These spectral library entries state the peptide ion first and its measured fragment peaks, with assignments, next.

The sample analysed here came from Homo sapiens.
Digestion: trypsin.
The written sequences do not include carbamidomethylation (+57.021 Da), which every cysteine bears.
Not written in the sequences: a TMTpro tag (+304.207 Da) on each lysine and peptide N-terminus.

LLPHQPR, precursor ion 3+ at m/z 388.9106
101.071 1 Imm-Q
110.072 18 Imm-H
112.087 3 Imm-R-NH3
115.087 2
116.071 2
118.062 1
120.069 2
140.082 2
147.089 1
150.099 2
155.093 6
158.092 5 y1-NH3+
161.141 2
162.102 2
166.061 6
175.082 2
175.119 23 y1+
179.095 2
195.656 2
207.124 6 int. PH-CO
212.139 1
230.170 3
232.178 2
235.119 33 int. PH
235.188 2
248.114 1
248.194 2
249.098 6
254.161 2 y2-H2O+
255.145 6 y2-NH3+
264.179 1
266.125 16 int. HQ
272.172 34 y2+
276.109 1
304.231 3
305.214 24 intact tag
322.187 2
341.182 1
345.167 1
348.272 1
363.177 11 int. PHQ
364.209 1
369.253 1
382.220 7 y3-H2O+
400.230 23 y3+
417.291 2
418.299 100 b1+
442.219 1
485.225 1
502.252 2
503.387 6 a2+
520.263 2 y4-NH3+
530.381 1
531.383 49 b2+
537.289 54 y4+
547.273 2
617.315 4 y5-NH3+
634.342 54 y5+
729.379 5
747.425 6 y6+
860.510 2
1003.497 5
Conf.: 99%

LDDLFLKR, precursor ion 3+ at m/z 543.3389
112.087 9 Imm-R-NH3
116.071 8
120.081 66 Imm-F
148.085 7
158.092 12 y1-NH3+
173.150 8
175.119 87 y1+
230.170 43
233.164 9
276.180 6
305.214 27 intact tag
344.144 7 int. DDL
388.287 19
390.302 7 a1+
418.298 22 b1+
461.300 6
533.325 28 b2+
547.386 7
590.394 14 y2-NH3+
648.352 93 b3+
699.926 9
703.478 12 y3-NH3+
761.436 39 b4+
805.499 7
808.514 11
821.513 8
823.528 42
825.542 19
826.538 49
850.531 7
867.562 6
880.500 7
908.504 23 b5+
938.555 22
940.557 7
941.566 27
980.658 64 y5+
1021.577 7
1095.684 28 y6+
1210.710 11 y7+
1223.668 6
1241.691 8
1244.700 9
1283.700 6
1294.703 7
1295.721 31
1296.696 13
1300.719 19
1301.744 35
1302.714 13
1309.730 11
1311.721 18
1313.746 91
1314.719 20
1317.771 37
1319.737 100
1341.713 16
1346.750 7
1348.737 19
1452.854 13
1455.860 15
1468.864 11
1470.874 60
1473.884 74
Conf.: 99%

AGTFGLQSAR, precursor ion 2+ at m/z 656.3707
101.071 12 Imm-Q
110.072 4
112.087 9 Imm-R-NH3
115.087 7
116.071 10
120.081 16 Imm-F
143.118 7
158.092 22 y1-NH3+
169.097 6
175.119 58 y1+
198.088 6
216.099 5
229.130 6 y2-NH3+
230.170 23
242.150 6
246.156 11 y2+
269.125 4 int. QSA-H2O
287.135 5 int. QSA
305.215 19 intact tag
316.161 7 y3-NH3+
333.188 10 y3+
341.200 4
348.257 8 a1+
363.165 5 int. GTFG
366.178 4
369.710 5
376.252 17 b1+
390.304 5
418.299 16
430.263 5
433.272 5 b2+
444.220 6 y4-NH3+
451.320 6
458.240 6
461.247 7 y4+
476.253 4
516.312 4 b3-H2O+
517.368 6
534.321 14 b3+
586.300 4
614.327 4 y6-NH3+
631.352 7 y6+
639.326 6
663.373 4 b4-H2O+
681.390 10 b4+
720.390 4
738.411 42 b5+
778.421 8 y7+
795.416 8
823.499 9 a6+
851.495 12 b6+
879.469 6 y8+
936.490 17 y9+
979.557 4 b7+
1007.524 8
1064.549 7
1082.573 15
1094.584 4
1112.587 6
1133.582 8
1139.594 24
1150.597 18
1151.597 58
1156.616 100
Conf.: 99%

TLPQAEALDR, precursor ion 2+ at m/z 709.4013
110.072 11
112.087 8 Imm-R-NH3
115.087 8
116.071 7
136.076 4
158.092 11 y1-NH3+
175.119 100 y1+
183.098 5
186.108 10
201.087 6 int. AE
226.119 26 int. PQ
230.170 20
232.177 4
258.142 8
261.152 19
272.124 4 int. AEA
273.119 12 y2-NH3+
290.146 6 y2+
297.156 16 int. PQA
305.214 13 intact tag
317.216 5
362.236 8
378.267 7 a1+
386.203 4 y3-NH3+
388.252 5
393.210 6
396.220 13
403.230 5 y3+
406.262 43 b1+
424.215 4
426.198 17 int. PQAE
451.320 21
474.267 37 y4+
491.352 8 a2+
497.235 9 int. PQAEA
501.336 7 b2-H2O+
519.346 41 b2+
550.388 12
603.310 4 y5+
610.320 7 int. PQAEAL
663.472 6
674.346 7 y6+
725.347 12
744.457 23 b4+
792.515 4
815.495 16 b5+
839.442 10
882.431 6 y8-NH3+
899.458 36 y8+
921.557 5
938.517 4
944.537 7 b6+
1012.543 12 y9+
1015.577 4 b7+
1088.568 6
1113.591 6
1170.616 4
1188.635 9
1239.643 4
1242.648 6
1245.657 15
1256.662 8
1257.661 33
1262.680 69
Conf.: 99%

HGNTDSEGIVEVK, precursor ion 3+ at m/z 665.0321
102.055 5 Imm-E
110.072 5 Imm-H
143.118 8 int. GI-CO
171.113 4 int. GI
183.113 8
185.165 4 int. IV-CO
187.071 6 int. EG
199.072 3 int. TD-H2O
201.124 17 int. VE-CO
203.066 3 int. DS
213.160 3 int. IV
217.082 7 int. TD
227.066 4
229.118 15 int. VE
230.170 18
248.194 3
256.093 8 int. SEG-H2O
262.151 8
270.181 3 int. GIV
274.103 25 int. SEG
305.215 14 intact tag
321.209 11
371.120 3
388.288 4
389.130 3 int. DSEG
414.279 17 a1+
420.240 3
442.273 35 b1+
451.320 91 y1+
499.295 19 b2+
516.322 4
536.272 11
550.389 50 y2+
585.343 11 a3+
594.303 4
594.804 9
613.338 44 b3+
617.403 4
633.408 5
637.320 6
661.421 10 y3-H2O+
668.379 5
679.431 37 y3+
686.391 6 a4+
696.375 19 b4-H2O+
714.385 20 b4+
778.500 25 y4+
811.402 15 b5-H2O+
829.412 100 b5+
880.425 6
883.540 8
888.449 5 a6+
898.433 30 b6-H2O+
916.444 29 b6+
999.482 6
1009.467 5
1017.492 8 a7+
1027.477 21 b7-H2O+
1045.487 16 b7+
1066.489 2
1084.498 20 b8-H2O+
1102.509 88 b8+
1170.588 4
1215.589 4 b9+
Conf.: 99%